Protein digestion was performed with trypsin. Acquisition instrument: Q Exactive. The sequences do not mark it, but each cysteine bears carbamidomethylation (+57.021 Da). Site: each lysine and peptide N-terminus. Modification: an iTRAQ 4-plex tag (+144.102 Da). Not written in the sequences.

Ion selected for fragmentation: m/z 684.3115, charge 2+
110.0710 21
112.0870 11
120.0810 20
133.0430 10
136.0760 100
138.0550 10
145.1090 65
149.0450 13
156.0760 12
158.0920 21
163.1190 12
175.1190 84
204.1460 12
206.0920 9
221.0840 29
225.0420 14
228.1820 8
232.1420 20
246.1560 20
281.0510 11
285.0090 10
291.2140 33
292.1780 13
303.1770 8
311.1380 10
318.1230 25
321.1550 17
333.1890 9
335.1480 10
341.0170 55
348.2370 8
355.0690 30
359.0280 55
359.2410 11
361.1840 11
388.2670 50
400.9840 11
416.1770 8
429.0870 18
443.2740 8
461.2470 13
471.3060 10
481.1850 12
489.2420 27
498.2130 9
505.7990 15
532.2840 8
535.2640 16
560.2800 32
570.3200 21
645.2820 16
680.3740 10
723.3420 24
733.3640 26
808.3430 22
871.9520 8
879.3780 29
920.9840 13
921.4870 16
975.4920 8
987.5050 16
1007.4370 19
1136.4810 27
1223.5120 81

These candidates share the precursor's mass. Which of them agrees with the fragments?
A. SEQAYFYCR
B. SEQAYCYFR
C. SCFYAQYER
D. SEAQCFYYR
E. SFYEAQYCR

Option A. Matched ions (b and y): 13 for A, 11 for B, 3 for C, 7 for D and 5 for E.

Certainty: secure
Peak annotations: [(175.12, "y1"), (335.15, "y2"), (498.21, "y3"), (645.28, "y4"), (808.34, "y5"), (879.38, "y6"), (1007.44, "y7"), (1136.48, "y8"), (232.14, "b1"), (361.18, "b2"), (489.24, "b3"), (560.28, "b4"), (723.34, "b5"), (158.09, "y1-NH3"), (318.12, "y2-NH3"), (481.19, "y3-NH3"), (204.15, "a1"), (333.19, "a2"), (461.25, "a3"), (532.28, "a4"), (112.09, "immonium R-NH3"), (120.08, "immonium F"), (133.04, "immonium C(cam)"), (136.08, "immonium Y"), (145.11, "cleaved tag")]